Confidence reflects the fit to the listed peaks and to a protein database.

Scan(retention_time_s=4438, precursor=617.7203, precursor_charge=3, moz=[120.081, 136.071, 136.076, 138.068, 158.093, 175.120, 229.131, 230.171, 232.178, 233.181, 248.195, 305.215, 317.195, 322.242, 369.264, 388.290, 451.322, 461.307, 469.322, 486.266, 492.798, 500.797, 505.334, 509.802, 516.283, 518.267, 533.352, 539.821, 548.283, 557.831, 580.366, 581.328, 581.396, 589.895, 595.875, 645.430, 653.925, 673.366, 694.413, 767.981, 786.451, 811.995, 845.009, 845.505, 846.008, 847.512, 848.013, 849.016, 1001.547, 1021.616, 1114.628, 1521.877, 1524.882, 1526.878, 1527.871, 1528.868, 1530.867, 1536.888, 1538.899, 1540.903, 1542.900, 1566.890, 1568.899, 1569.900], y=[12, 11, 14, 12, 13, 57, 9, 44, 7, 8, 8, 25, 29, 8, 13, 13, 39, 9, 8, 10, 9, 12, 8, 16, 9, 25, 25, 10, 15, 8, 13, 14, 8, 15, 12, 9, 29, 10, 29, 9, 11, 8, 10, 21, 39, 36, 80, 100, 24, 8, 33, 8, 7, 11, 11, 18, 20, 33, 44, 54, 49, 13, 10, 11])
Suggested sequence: (tmtpro)-K(tmtpro)LSQLQVEAAR - 99%
Modifications: a TMTpro tag on the N-terminus and a TMTpro tag on K1; Chemical formula: C69[13C]14H145N19[15N]4O23; Error: +8.4 ppm; Bond coverage: 8 of 10; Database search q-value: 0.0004; Measured neutral mass: 1850.139 Da; Order taken from the database: V7-E8
Assigned peaks:
175.12 y1
317.20 y3
673.37 y6
786.45 y7
1001.55 y9
1114.63 y10
369.26 b1++
469.32 b3++
533.35 b4++
589.90 b5++
653.93 b6++
767.98 b8++
158.09 y1-NH3
229.13 y2-NH3
305.22 cleaved tag

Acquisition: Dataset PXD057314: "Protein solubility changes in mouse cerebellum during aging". Biological source: Mus musculus. Sample details: run type: fraction series; material: cerebellum; fraction: 20. Proteins were cut into peptides with trypsin. Tandem mass spectra were obtained on Orbitrap Exploris 480 by means of HCD fragmentation.